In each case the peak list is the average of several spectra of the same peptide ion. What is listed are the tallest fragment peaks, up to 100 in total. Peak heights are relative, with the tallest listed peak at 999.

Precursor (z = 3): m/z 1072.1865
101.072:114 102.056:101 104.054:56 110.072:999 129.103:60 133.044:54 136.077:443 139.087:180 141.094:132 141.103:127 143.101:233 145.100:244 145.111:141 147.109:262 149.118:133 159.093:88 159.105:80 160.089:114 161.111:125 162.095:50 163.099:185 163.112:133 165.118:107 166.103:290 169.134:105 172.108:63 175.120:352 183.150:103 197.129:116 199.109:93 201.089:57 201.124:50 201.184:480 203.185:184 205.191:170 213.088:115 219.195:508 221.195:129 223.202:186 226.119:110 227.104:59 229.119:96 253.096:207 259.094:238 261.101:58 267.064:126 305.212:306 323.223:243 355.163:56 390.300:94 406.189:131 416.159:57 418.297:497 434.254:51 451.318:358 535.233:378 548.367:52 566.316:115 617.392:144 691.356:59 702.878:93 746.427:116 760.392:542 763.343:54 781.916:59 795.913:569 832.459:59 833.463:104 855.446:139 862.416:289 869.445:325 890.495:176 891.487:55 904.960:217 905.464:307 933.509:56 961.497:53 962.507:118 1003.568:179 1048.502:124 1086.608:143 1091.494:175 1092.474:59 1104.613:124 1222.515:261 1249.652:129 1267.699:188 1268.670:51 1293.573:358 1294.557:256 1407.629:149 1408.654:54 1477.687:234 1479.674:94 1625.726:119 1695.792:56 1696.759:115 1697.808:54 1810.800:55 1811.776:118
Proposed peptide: [+304.2054]-IAQESGLTYHDAFALAMNDVLDEAC[+57.0215]R
Estimated confidence: secure
Alternative assignments: -
Modifications: an iTRAQ 8-plex tag on the N-terminus and carbamidomethylation on C25
Theoretical neutral mass: 3213.5378 Da
From protein: Poly(A) polymerase I (pcnB, P0ABF1)
Protein's organism: Escherichia coli
Order not fixed by the main ion series: A2-Q3, N18-D19, L21-D22, A24-C25
Fragment assignments:
  175.120 y1
  406.189 y3
  535.233 y4
  763.343 y6
  862.416 y7
  1091.494 y9
  1222.515 y10
  1293.573 y11
  1477.687 y13
  1695.792 y15
  1810.800 y16
  418.297 b1
  617.392 b3
  746.427 b4
  833.463 b5
  890.495 b6
  1003.568 b7
  1104.613 b8
  1267.699 b9
  702.878 b10++
  760.392 b11++
  795.913 b12++
  869.445 b13++
  904.960 b14++
  961.497 b15++
  1086.608 b8-H2O
  1249.652 b9-H2O
  390.300 a1
  201.089 int(EA)
  201.124 int(LD-CO)
  229.119 int(LD)
  253.096 int(HD)
  416.159 int(YHD)
  101.072 Q immonium
  102.056 E immonium
  104.054 M immonium
  110.072 H immonium
  133.044 C(cam) immonium
  136.077 Y immonium
  305.212 whole tag
  891.487 b6 13C
  905.464 b14++ 13C
  1294.557 y11 13C
  1811.776 y16 13C

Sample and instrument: Sample organism: Escherichia coli. The method of fragmentation was HCD.